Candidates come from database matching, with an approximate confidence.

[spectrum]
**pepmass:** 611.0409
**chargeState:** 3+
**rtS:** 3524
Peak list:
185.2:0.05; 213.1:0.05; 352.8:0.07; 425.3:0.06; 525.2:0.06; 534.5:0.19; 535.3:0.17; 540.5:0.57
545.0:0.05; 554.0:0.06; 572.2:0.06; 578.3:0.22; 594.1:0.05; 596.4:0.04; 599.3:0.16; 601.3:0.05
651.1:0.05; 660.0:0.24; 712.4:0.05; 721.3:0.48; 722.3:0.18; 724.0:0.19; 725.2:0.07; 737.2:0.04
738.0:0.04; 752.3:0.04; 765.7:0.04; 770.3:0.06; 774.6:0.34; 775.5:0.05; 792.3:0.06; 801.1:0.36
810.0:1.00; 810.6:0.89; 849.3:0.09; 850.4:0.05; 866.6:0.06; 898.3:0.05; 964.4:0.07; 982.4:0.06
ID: VIATKVLGTVKWFNVR
Reliability: 0.50
Next best: VLATKVLGTVKWFNVR (confidence 0.50)
Measured neutral mass: 1830.101 Da
Peak annotations for the first candidate:
213.1	b2
425.3	y6 2+
525.2	y8 2+
534.5	y14-H2O 3+ or y14-NH3 3+
540.5	y14 3+
578.3	y15 3+
594.1	b6-H2O
660.0	y11 2+
721.3	y5
724.0	y12 2+
770.3	b14-H2O 2+
774.6	y13 2+
810.0	y14 2+
849.3	y6
850.4	y6 isotope
964.4	b10-H2O
982.4	b10

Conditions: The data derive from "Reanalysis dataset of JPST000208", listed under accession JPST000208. Sample source (organism): Homo sapiens. SILAC-labelled cell lysates (SW480 light, SW620 heavy) mixed, digested, separated by strong cation exchange fractionation followed by reversed-phase nanoLC-MS/MS with CID on an LTQ Orbitrap Velos. Sample details: material: cultured cells; health: colorectal cancer; mixed cell lines: SW480 (non-metastatic) and SW620 (metastatic). Cleaved with trypsin. Measurements were performed with LTQ Orbitrap Velos as the instrument. Fragment tolerance: 0.5 m/z.